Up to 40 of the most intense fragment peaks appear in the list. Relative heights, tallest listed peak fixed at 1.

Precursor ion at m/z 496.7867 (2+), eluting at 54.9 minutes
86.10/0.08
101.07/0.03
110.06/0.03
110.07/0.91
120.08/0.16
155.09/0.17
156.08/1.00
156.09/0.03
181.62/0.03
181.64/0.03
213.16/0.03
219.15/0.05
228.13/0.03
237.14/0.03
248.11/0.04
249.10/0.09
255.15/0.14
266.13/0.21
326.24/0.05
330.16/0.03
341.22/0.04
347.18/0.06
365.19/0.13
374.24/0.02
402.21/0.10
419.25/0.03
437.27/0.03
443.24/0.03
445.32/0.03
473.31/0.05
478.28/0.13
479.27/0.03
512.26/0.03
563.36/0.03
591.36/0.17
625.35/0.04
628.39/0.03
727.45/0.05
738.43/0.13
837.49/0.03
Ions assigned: [(156.08, "y(1) +H"), (255.15, "y(2) +V"), (402.21, "y(3) +F"), (628.39, "y(5) +LI"), (727.45, "y(6) +V"), (266.13, "b(2) +HQ"), (365.19, "b(3) +V"), (478.28, "b(4) +L"), (591.36, "b(5) +I"), (738.43, "b(6) +F"), (837.49, "b(7) +V"), (419.25, "b(7)++"), (237.14, "y(2)-H2O"), (248.11, "b(2)-H2O"), (249.10, "b(2)-NH3"), (347.18, "b(3)-H2O"), (563.36, "a(5)"), (213.16, "internal-VL"), (228.13, "internal-QV"), (326.24, "internal-VLI"), (341.22, "internal-QVL"), (374.24, "internal-LIF"), (473.31, "internal-VLIF"), (86.10, "immonium L/I"), (101.07, "immonium Q"), (110.07, "immonium H"), (120.08, "immonium F")]
Matches:
- HQVLIFVH (prob. 99%)
Monoisotopic mass: 991.5603 Da
Mass error: -1.5 ppm
Matched intensity: 87%
Backbone bonds with an ion: 6 of 7
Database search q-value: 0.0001
Cleavage: one end was not made by the enzyme
Residues the ladder does not order: H1-Q2

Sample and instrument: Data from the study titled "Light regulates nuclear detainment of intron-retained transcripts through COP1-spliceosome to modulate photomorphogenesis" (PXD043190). The sample is from Arabidopsis thaliana. Recorded for this sample: genotype: DCS3 overexpression (HA tag); treatment: immunoprecipitation bait DCS3 (HA tag). Protein cleavage by trypsin. Note that the data were acquired on Orbitrap Fusion with HCD fragmentation.